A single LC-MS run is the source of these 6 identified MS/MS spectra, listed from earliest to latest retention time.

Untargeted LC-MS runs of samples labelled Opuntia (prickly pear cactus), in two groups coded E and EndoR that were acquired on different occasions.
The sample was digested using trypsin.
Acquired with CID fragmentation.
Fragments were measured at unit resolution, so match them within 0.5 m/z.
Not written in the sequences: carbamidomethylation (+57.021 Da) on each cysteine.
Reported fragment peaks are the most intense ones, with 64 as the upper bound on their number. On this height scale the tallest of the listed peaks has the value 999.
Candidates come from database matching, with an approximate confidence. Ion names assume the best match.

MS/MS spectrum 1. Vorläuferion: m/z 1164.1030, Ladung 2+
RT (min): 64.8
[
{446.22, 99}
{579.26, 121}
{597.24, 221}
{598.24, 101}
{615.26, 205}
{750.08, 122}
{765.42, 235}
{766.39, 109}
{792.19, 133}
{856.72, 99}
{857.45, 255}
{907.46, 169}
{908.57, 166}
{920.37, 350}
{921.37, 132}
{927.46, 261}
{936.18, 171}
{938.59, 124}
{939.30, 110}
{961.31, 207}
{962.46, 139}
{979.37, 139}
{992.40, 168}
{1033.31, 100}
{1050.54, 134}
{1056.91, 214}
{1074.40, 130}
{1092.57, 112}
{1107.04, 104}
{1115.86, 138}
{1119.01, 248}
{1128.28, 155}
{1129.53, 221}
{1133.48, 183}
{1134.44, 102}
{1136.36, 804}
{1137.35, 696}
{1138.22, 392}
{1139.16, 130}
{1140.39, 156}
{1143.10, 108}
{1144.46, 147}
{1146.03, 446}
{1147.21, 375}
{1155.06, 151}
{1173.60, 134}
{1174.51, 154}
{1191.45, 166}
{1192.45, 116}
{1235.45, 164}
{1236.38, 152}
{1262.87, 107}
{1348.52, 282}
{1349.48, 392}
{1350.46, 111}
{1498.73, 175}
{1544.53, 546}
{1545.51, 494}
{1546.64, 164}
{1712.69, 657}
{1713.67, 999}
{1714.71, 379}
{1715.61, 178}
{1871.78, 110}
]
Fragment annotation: [(1136.36, "y11"), (1137.35, "y11 M+1"), (1712.69, "y17"), (1544.53, "y15"), (1545.51, "y15 M+1"), (920.37, "y9"), (1348.52, "y13"), (765.42, "b8-H2O"), (597.24, "b6-H2O"), (1056.91, "y21 2+"), (961.31, "b10-H2O"), (615.26, "b6"), (936.18, "y19 2+"), (907.46, "y18 2+"), (992.40, "y20 2+"), (1191.45, "b12"), (1235.45, "y12"), (1236.38, "y12 M+1"), (1155.06, "precursor-H2O 2+"), (962.46, "b10-H2O M+1"), (979.37, "b10"), (1173.60, "b12-H2O"), (792.19, "y7"), (921.37, "y9 M+1"), (1074.40, "b11-H2O"), (1192.45, "b12 M+1"), (1092.57, "b11"), (766.39, "b8-H2O M+1"), (598.24, "b6-H2O M+1"), (446.22, "y4"), (856.72, "y17 2+")]
Possible peptides:
1. ITELGTPAPVLVSEGANTMDVGR (99%)
Formula: C99H167N27O35S
Bonds covered: 12 of 22

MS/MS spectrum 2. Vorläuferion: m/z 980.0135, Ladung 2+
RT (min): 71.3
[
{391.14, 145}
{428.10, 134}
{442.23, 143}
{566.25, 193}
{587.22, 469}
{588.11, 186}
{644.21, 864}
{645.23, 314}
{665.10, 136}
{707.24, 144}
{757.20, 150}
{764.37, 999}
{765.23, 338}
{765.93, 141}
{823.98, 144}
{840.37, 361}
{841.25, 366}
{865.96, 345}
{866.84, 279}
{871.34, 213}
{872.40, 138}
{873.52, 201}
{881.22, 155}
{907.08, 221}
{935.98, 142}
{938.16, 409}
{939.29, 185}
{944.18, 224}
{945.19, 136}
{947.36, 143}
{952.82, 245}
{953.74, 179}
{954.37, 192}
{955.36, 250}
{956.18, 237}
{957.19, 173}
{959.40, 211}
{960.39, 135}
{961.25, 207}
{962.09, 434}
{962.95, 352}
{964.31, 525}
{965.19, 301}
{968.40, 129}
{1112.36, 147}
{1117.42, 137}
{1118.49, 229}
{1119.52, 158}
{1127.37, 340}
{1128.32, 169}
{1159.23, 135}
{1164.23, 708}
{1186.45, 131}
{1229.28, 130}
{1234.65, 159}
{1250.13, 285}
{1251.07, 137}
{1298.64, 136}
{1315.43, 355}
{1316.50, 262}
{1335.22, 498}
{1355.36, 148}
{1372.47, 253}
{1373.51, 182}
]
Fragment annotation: [(644.21, "y6 or b6"), (587.22, "b5 or y5"), (1315.43, "y12"), (1316.50, "y12 M+1"), (1372.47, "y13"), (955.36, "b9-H2O"), (871.34, "y8"), (1373.51, "y13 M+1"), (757.20, "y7"), (391.14, "y3"), (872.40, "y8 M+1"), (1186.45, "y11")]
Possible peptides:
1. IFNVLGETVDNLGPVDTR (90%)
Formula: C86H139N23O29
Bonds covered: 6 of 17

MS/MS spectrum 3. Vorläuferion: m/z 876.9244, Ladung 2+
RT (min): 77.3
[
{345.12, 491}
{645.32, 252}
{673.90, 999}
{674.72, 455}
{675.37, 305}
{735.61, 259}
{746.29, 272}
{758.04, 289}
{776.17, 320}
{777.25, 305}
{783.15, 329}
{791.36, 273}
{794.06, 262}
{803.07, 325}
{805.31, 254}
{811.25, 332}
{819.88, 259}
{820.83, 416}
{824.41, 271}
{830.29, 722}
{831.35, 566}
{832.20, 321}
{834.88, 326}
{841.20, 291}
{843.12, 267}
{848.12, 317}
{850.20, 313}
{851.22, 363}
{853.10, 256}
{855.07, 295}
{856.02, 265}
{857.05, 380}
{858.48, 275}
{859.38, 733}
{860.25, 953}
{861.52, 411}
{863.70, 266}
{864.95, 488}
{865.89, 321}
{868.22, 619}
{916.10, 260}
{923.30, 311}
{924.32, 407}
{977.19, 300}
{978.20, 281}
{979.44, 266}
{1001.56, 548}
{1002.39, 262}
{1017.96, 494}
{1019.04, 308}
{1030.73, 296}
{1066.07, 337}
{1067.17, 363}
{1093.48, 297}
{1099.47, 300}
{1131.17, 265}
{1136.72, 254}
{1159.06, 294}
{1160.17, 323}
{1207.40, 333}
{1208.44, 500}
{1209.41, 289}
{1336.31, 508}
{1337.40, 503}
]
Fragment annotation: [(830.29, "y8"), (868.22, "precursor-H2O 2+"), (1336.31, "y12"), (1337.40, "y12 M+1"), (345.12, "y3"), (1207.40, "y11"), (776.17, "b7"), (923.30, "b8"), (977.19, "y9"), (758.04, "b7-H2O")]
Possible peptides:
1. LFGVEDDFGEDAILGR (90%)
Formula: C78H117N19O27
Bonds covered: 5 of 15

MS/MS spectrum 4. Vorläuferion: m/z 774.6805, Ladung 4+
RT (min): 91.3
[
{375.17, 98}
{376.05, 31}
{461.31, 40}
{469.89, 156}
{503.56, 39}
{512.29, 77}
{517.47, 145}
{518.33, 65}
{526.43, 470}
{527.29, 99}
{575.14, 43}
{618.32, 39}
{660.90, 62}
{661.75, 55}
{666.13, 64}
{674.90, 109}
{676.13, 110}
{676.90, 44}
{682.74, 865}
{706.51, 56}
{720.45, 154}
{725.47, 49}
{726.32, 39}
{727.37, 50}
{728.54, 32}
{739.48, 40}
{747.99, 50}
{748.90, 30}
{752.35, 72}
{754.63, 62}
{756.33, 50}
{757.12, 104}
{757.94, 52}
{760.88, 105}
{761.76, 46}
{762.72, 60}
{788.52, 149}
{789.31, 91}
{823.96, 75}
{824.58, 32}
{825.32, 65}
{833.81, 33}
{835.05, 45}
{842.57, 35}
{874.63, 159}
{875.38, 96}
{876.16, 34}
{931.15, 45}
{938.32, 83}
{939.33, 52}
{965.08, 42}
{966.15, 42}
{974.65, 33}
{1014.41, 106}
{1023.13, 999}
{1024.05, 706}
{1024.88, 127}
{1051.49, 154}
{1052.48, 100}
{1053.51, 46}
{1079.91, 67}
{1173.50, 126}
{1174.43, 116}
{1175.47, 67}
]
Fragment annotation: [(1023.13, "y18 2+"), (682.74, "y18 3+"), (526.43, "b10 2+"), (874.63, "y15 2+"), (469.89, "b9 2+"), (1051.49, "b10"), (788.52, "y13 2+ or y6"), (674.90, "b13 2+"), (1014.41, "y8"), (760.88, "b15 2+"), (1052.48, "b10 M+1"), (938.32, "b9"), (512.29, "b5"), (823.96, "y14 2+"), (825.32, "b8"), (939.33, "b9 M+1"), (725.47, "b14 2+"), (842.57, "b16 2+")]
Possible peptides:
1. GNRPSLSLLLPSLTAYNVGQLLAIYEHR (90%)
Formula: C140H227N39O40
Bonds covered: 9 of 27

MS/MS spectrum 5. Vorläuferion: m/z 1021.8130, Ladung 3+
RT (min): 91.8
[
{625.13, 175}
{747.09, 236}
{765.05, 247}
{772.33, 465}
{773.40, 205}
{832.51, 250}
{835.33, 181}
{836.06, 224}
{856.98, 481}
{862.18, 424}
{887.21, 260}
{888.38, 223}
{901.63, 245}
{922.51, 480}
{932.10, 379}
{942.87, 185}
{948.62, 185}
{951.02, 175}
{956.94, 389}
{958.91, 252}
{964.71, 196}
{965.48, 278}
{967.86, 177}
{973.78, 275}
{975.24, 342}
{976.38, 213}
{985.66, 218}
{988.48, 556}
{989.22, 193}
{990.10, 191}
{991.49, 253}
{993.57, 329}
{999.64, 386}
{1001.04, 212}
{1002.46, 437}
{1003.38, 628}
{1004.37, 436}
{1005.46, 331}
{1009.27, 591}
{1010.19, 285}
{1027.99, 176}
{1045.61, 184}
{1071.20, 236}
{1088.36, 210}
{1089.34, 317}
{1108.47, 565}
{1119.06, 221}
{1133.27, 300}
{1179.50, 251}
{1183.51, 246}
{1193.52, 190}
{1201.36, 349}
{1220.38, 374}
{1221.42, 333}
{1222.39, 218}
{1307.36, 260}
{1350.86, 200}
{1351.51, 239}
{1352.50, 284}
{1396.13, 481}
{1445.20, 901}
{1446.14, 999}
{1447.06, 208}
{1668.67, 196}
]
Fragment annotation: [(1445.20, "b28 2+"), (988.48, "y19 2+"), (856.98, "b16 2+"), (922.51, "b17 2+"), (772.33, "y8"), (1002.46, "y10"), (956.94, "b18-H2O 2+"), (932.10, "y18 2+"), (1220.38, "y12"), (1201.36, "b11"), (975.24, "b9"), (1221.42, "y12 M+1"), (1089.34, "b20 2+"), (1133.27, "y11"), (887.21, "b8-NH3 or y9"), (765.05, "b14 2+"), (1351.51, "y13"), (976.38, "b9 M+1"), (1088.36, "b10"), (773.40, "y8 M+1")]
Possible peptides:
1. TDLTDDENALLQQALAMSMDDPASTAAVR (90%)
Formula: C125H207N35O50S2
Bonds covered: 11 of 28

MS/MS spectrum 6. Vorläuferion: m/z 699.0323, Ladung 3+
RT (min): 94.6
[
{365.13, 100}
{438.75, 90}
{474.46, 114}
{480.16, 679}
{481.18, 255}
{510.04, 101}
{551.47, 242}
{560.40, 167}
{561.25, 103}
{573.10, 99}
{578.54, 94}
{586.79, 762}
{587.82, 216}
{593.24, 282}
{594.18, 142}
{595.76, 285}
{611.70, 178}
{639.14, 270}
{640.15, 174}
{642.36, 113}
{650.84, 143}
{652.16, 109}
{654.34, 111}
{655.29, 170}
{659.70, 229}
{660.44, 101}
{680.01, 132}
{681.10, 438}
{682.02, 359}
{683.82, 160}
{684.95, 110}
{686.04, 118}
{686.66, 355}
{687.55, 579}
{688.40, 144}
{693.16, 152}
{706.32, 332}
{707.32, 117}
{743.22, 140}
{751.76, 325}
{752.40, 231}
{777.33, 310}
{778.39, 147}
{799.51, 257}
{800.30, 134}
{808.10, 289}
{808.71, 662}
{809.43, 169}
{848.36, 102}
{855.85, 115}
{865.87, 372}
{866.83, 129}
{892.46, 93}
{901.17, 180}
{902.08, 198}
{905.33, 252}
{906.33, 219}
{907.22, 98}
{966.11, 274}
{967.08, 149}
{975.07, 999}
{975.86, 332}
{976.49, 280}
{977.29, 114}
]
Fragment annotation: [(975.07, "b19 2+"), (586.79, "b12-H2O 2+"), (480.16, "y4"), (808.71, "b16 2+ or y16 2+"), (865.87, "b17 2+"), (706.32, "y6"), (751.76, "b15 2+"), (777.33, "y7"), (595.76, "b12 2+"), (593.24, "y5"), (976.49, "y9"), (481.18, "y4 M+1"), (905.33, "y8"), (659.70, "b13 2+ or y13 2+"), (560.40, "b11 2+"), (778.39, "y7 M+1"), (594.18, "y5 M+1"), (707.32, "y6 M+1"), (848.36, "a8 or y17-H2O 2+"), (365.13, "y3"), (438.75, "b8 2+")]
Possible peptides:
1. DEHPLANVAATAQALLDAFK (99%)
Formula: C93H147N25O30
Bonds covered: 9 of 19